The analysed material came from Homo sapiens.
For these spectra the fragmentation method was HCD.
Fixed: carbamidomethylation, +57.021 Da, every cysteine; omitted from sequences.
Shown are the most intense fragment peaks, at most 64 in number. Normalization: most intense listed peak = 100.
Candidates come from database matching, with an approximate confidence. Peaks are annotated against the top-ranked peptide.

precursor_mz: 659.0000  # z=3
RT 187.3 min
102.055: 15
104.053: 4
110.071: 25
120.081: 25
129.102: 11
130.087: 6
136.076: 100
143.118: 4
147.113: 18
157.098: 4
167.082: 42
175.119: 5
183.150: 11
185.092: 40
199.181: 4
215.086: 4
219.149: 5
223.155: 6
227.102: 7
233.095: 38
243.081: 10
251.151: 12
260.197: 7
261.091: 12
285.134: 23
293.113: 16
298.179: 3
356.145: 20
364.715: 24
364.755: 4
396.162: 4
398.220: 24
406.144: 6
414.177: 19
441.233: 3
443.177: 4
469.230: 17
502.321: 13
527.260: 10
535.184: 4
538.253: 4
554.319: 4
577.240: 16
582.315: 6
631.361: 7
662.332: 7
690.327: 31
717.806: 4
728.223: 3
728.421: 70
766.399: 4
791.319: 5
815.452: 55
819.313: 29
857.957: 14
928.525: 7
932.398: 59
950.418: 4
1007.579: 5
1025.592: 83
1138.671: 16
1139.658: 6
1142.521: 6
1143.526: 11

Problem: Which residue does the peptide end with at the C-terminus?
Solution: The residue is lysine (K).

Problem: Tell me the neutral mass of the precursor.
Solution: By the relation M = (m/z − 1.00728) × 3, M is 1973.978 Da.

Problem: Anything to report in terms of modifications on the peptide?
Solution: Yes. Modification(s): deamidation on Q1.

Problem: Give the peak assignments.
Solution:
102.06  a1
104.05  imm M
110.07  imm H
120.08  imm F
129.10  y1-H2O
130.09  y1-NH3
136.08  imm Y
147.11  y1
157.10  internal SP-CO
167.08  internal SP-H2O
185.09  internal SP
223.16  internal HL-CO
227.10  internal PE
233.10  a2
243.08  b2-H2O
251.15  internal HL
260.20  y2
261.09  b2
285.13  internal FH
293.11  internal YE
298.18  internal PLS
356.15  internal PEE
364.72  y6++
396.16  a3
398.22  internal FHL
406.14  b3-H2O
414.18  internal EFH
443.18  internal SPEE
469.23  internal PEEL
502.32  y4
527.26  internal EFHL
535.18  b4-H2O
577.24  internal YEFH
582.32  internal PEELL
631.36  y5
728.42  y6
815.45  y7
819.31  b6-H2O
857.96  y14++
928.53  y8
932.40  b7-H2O
950.42  b7
1007.58  y9-H2O
1025.59  y9
1138.67  y10
1142.52  b9-H2O
1143.53  b9-NH3

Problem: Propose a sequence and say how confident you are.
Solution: Q[Deamidated]MYEFHLPLSPEELLK (confidence 0.99)

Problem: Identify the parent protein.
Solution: Condensin complex subunit 1 (NCAPD2, Q15021), residues 4 to 19.

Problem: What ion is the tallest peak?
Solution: Ion: imm Y. m/z: 136.076. Corresponds to the immonium ion of tyrosine.

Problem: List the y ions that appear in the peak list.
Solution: y1, y2, y4, y5, y6, y7, y8, y9, y10 and y14.

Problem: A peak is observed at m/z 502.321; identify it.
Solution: The identity of the m/z 502.321 peak is y4: the last 4 residues (ELLK), charge 1+.